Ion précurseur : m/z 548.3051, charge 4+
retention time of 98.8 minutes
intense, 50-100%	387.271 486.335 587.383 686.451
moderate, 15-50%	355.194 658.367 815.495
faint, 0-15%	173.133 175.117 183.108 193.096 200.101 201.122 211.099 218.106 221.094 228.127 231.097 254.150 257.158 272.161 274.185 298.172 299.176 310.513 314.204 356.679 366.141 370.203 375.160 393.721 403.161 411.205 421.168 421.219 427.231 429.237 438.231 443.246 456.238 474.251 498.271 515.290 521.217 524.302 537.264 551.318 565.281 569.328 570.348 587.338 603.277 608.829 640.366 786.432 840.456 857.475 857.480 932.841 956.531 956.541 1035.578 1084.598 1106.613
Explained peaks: 175.117 y1 +R, 274.185 y2 +V, 387.271 y3 +L, 486.335 y4 +V, 587.383 y5 +T, 686.451 y6 +V, 815.495 y7 +E, 1035.578 y9 +GY, 1106.613 y10 +A, 272.161 b3 +TGL, 474.251 b5 +TT, 587.338 b6 +L, 658.367 b7 +A, 786.432 b8 +Q, 857.475 b9 +A, 956.541 b10 +V, 1084.598 b11 +Q, 257.158 y2-NH3, 570.348 y5-NH3, 608.829 y11-H2O++, 254.150 b3-H2O, 355.194 b4-H2O, 456.238 b5-H2O, 569.328 b6-H2O, 640.366 b7-H2O, 840.456 b9-NH3, 200.101 int(AQ), 201.122 int(VT), 314.204 int(TVL), 421.168 int(AGYE), 427.231 int(QAVQ)
Peptide call: TGLTTLAQAVQAGYEVTVLVR, almost certain
Molecular formula: C97H164N26O31
Theoretical neutral mass: 2189.2056 Da
Mass error: -6.5 ppm
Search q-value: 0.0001
Measured neutral mass: 2189.191 Da
Residues the ladder does not order: T1-L3, G13-Y14

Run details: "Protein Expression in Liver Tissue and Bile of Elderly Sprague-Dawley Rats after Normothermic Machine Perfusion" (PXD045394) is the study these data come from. The sample analysed here came from Rattus norvegicus. The protease used was trypsin. Mass spectrometer: impact II.